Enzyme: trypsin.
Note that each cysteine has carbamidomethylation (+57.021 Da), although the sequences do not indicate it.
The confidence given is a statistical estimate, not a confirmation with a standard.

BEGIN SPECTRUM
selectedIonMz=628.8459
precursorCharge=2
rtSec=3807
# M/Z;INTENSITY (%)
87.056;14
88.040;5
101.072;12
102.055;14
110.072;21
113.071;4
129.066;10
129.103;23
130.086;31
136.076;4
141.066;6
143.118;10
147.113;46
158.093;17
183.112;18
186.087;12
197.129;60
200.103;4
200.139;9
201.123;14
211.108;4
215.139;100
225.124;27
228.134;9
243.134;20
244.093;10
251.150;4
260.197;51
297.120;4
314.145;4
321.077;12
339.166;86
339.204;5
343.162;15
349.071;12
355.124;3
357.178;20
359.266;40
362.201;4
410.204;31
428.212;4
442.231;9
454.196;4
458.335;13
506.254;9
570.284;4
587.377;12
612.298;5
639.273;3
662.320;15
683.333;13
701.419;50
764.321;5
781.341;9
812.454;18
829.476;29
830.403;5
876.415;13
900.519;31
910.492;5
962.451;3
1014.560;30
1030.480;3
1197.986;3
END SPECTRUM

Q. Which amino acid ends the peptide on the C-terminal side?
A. Lysine (K).

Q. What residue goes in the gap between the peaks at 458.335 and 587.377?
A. The spacing of 129.042 matches glutamate (E), whose residue mass is 129.043.

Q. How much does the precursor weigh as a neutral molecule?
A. With 1.00728 as the proton mass, (m/z − 1.00728) × 2 = 1255.677 Da.

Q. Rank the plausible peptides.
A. ELNAQNEVVLK - confident, 99%

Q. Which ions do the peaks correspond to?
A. y1 147.113, y2 260.197, y3 359.266, y4 458.335, y5 587.377, y6 701.419, y7 829.476, y8 900.519, y9 1014.560, b2 243.134, b3 357.178, b4 428.212, y1-H2O 129.103, y1-NH3 130.086, y7-NH3 812.454, b2-H2O 225.124, b3-H2O 339.166, b4-H2O 410.204, b7-H2O 781.341, a1 102.055, a2 215.139, NA-CO internal 158.093, NA internal 186.087, AQ internal 200.103, LN-CO internal 200.139, LN internal 228.134, NE internal 244.093, NAQ internal 314.145, NEV internal 343.162, NEVV internal 442.231, N immonium 87.056, Q immonium 101.072